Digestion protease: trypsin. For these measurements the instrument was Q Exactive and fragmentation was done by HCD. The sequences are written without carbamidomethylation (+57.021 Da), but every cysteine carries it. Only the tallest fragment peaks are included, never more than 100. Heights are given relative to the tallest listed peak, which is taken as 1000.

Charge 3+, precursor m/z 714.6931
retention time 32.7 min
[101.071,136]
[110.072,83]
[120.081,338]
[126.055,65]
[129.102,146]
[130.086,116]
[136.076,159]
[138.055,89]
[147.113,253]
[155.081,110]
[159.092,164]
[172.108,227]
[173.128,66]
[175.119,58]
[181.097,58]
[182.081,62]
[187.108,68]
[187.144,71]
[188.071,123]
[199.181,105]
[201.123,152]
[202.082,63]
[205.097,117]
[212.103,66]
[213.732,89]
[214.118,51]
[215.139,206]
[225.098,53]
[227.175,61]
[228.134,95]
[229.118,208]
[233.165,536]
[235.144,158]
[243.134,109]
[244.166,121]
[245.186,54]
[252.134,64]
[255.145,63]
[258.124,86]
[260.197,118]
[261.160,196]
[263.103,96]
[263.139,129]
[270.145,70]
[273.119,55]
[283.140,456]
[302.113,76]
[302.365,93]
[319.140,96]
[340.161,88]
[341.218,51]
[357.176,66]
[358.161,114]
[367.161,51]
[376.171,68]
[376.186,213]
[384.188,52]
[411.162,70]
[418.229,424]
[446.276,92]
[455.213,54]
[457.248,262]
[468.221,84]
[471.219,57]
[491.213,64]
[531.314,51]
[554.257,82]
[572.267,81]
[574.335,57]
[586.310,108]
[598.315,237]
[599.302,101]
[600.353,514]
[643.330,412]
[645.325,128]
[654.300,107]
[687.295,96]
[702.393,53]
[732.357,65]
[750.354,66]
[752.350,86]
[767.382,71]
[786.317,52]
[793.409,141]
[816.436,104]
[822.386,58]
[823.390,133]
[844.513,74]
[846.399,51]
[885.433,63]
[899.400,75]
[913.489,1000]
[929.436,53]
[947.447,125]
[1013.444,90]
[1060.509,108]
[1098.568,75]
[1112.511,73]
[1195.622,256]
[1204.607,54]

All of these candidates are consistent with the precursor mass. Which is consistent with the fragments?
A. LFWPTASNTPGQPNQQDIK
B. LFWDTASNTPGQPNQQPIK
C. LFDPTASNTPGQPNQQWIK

Answer: C
The matched b and y ions number 3 for A, 3 for B and 17 for C.

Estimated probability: 0.99
Explained peaks:
913.489: y7
233.165: a2
283.140: internal PGQ
120.081: Imm-F
457.248: y7^2+
1195.622: y10
147.113: y1
598.315: y10^2+
376.186: b3
261.160: b2
159.092: Imm-W
129.102: y1-H2O
101.071: Imm-Q
645.325: b6
947.447: b9
260.197: y2
130.086: y1-NH3
654.300: internal PNQQW
816.436: y6
446.276: y3
340.161: internal QPN
468.221: internal QPNQ
572.267: internal PTASNT
1098.568: y9
767.382: internal PNQQWI
270.145: internal PTA
357.176: internal PTAS
732.357: b7
252.134: internal PTA-H2O
574.335: y4
471.219: internal PTASN
273.119: internal ASN
929.436: b9-H2O
702.393: y5
384.188: internal TPGQ
846.399: b8